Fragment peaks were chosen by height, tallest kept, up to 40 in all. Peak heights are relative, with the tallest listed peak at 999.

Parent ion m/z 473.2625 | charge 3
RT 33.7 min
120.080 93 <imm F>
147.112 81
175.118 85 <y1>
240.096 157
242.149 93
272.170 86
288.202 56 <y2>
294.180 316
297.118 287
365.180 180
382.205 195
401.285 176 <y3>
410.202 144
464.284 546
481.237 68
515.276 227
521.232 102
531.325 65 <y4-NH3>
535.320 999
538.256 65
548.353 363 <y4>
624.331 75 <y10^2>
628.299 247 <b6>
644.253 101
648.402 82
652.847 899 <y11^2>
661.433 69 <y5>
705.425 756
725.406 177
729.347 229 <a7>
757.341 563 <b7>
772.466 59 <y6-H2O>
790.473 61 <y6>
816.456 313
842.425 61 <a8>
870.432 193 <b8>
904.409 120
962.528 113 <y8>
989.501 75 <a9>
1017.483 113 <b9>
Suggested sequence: IGERGDELFLIR - 0.99
Molecular formula: C63H104N18O19 | Monoisotopic mass: 1416.7725 Da | Share of listed intensity explained: 41% | Cleavages seen: 9 of 11 | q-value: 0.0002 | Protein: Cyclic nucleotide-binding domain-containing protein (PPAR00522_LOCUS985, A0A7S0YDM1) | Order not shown by the fragments: E3-R4, G5-D6

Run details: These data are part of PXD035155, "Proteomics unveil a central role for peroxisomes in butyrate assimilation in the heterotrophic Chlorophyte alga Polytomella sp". The sample is from Polytomella sp. SAG 198.80. Conditions of this sample: strain: SAG 198.80; material: cells; medium: HAP medium with acetate (1 gC/L); time: exponential growth phase. Enzyme: trypsin. Which instrument? Q Exactive HF.